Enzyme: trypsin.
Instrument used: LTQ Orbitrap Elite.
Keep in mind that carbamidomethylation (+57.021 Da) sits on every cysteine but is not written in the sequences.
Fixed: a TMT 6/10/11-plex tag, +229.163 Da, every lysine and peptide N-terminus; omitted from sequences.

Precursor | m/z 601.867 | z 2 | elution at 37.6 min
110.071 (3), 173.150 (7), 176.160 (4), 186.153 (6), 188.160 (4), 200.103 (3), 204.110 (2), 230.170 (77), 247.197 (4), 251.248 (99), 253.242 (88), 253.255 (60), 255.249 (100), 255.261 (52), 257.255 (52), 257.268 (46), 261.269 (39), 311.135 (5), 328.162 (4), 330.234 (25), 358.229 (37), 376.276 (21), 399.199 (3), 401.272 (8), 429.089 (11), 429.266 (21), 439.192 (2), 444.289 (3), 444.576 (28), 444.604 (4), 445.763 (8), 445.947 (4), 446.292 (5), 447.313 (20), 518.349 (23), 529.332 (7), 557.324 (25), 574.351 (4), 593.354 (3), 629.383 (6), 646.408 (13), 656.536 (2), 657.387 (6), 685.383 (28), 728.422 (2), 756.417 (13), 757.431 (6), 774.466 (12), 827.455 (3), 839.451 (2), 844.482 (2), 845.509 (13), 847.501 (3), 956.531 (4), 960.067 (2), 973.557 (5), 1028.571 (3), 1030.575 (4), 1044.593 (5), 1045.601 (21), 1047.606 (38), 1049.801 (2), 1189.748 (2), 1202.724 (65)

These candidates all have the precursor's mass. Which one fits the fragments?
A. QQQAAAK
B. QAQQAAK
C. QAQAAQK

B, i.e. QAQQAAK.

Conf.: 99%
Fragment annotation: [(230.170, "tag ion"), (328.162, "int(AQQ)"), (330.234, "a1"), (358.229, "b1"), (376.276, "y1"), (399.199, "int(AQQA)"), (401.272, "a2"), (429.266, "b2"), (447.313, "y2"), (518.349, "y3"), (529.332, "a3"), (557.324, "b3"), (593.354, "parent-17^2+"), (629.383, "y4-17"), (646.408, "y4"), (657.387, "a4"), (685.383, "b4"), (728.422, "a5"), (756.417, "b5"), (774.466, "y5"), (827.455, "b6"), (845.509, "y6"), (1202.724, "parent")]